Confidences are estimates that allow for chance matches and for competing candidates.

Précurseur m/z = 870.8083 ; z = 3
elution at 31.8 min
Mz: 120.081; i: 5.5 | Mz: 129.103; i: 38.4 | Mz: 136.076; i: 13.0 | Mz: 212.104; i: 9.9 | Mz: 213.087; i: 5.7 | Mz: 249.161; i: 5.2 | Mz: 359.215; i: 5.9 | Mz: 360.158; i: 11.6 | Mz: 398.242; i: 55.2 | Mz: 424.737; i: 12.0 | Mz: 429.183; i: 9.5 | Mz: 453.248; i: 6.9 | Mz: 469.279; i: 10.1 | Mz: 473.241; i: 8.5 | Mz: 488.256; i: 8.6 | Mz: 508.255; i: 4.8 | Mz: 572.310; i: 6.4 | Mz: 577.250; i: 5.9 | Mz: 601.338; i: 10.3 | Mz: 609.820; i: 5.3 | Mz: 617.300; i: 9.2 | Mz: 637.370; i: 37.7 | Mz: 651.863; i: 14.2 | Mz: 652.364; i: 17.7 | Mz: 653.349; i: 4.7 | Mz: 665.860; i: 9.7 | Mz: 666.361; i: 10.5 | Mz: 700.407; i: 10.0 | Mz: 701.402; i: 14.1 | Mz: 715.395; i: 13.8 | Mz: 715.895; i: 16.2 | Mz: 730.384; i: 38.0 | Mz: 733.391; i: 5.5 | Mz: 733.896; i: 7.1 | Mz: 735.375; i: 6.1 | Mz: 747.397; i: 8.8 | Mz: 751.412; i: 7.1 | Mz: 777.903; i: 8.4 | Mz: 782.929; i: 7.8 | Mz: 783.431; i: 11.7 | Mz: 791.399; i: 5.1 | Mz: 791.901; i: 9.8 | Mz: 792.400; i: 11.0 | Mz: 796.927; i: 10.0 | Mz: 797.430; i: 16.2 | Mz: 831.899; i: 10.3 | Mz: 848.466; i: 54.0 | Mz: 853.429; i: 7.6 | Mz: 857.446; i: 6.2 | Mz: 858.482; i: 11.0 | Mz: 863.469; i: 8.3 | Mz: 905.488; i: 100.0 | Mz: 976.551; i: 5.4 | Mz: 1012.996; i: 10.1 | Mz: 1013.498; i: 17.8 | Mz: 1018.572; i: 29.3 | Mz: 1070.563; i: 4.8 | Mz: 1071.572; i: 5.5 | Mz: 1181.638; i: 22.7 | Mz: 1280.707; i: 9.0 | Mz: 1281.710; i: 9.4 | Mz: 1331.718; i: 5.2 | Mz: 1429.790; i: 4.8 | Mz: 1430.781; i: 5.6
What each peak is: 398.24 [y4], 469.28 [y5], 637.37 [y7], 751.41 [y8], 848.47 [y9], 424.74 [y9++], 905.49 [y10], 453.25 [y10++], 1018.57 [y11], 1181.64 [y12], 1280.71 [y13], 359.22 [b3], 488.26 [b4], 617.30 [b5], 730.38 [b6], 858.48 [b7], 1070.56 [b9], 665.86 [b11++], 1429.79 [b12], 715.40 [b12++], 796.93 [b13++], 1071.57 [b19++], 129.10 [y1-H2O], 212.10 [int PN], 213.09 [int PD], 360.16 [int MVE], 473.24 [int PDFI], 572.31 [int PDFIV], 735.38 [int PDFIVY], 120.08 [immonium F], 136.08 [immonium Y], 666.36 [b11++ M+1], 715.90 [b12++ M+1], 797.43 [b13++ M+1], 1281.71 [y13 M+1]
ID: KMVEEIKPDFIVYIGPNPAAPGPK
Certainty: 0.99
Lower-ranked matches: none
Formula: C122H192N28O33S
Monoisotopic mass: 2609.3927 Da
Precursor error: +4.0 ppm
Share of listed intensity explained: 71%
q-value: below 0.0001
Species: Methanococcus maripaludis

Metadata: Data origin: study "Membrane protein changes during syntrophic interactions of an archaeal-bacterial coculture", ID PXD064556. The study covers Nitratidesulfovibrio vulgaris str. Hildenborough and Methanococcus maripaludis S2. Sample conditions: material: whole cells; medium: CCMA medium, anaerobic, 37 °C; time: stationary phase. Digestion was done with trypsin. Mass spectrometer Orbitrap Exploris 480, fragmentation HCD.